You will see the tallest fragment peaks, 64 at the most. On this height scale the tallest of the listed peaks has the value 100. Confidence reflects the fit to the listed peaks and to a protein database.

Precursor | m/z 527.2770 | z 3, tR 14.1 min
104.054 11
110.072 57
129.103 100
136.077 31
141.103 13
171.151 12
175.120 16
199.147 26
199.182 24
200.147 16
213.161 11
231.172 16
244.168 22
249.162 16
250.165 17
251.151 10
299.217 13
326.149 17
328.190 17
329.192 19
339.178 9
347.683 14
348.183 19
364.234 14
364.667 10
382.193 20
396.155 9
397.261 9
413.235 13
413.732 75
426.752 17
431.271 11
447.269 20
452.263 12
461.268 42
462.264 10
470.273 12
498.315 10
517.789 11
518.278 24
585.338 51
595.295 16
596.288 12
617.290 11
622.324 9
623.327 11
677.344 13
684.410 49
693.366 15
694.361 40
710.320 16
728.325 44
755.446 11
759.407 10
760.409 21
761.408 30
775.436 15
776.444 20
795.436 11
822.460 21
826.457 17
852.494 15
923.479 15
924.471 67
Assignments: 129.103 = y1-H2O+, 110.072 = imm(H), 585.338 = y5+, 684.410 = y6+, 728.325 = b6+, 382.193 = b3+, 326.149 = STH internal, 426.752 = y8++, 710.320 = b6-H2O+, 852.494 = y8+, 755.446 = y7+, 104.054 = imm(M), 364.667 = b6++, 397.261 = y3+
Candidate: MLHMSQPAVSTHIK
Chance of being right: 90%
Monoisotopic mass: 1578.8011 Da; Precursor error: +5.1 ppm; Bonds covered: 6 of 13; Protein's organism: Acididesulfobacillus acetoxydans

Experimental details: Organism: Acididesulfobacillus acetoxydans. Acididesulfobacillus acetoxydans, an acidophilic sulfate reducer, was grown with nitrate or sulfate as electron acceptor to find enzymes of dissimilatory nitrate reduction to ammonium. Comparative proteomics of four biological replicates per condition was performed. Experimental condition: strain: DSM 29876; material: cells; medium: anoxic basal medium with glycerol and yeast extract; time: mid-exponential phase; treatment: nitrate as electron acceptor (20 mM nitrate). Enzyme used for proteolysis: trypsin. The mass spectrometer used was Orbitrap Exploris 480, with HCD as the fragmentation method.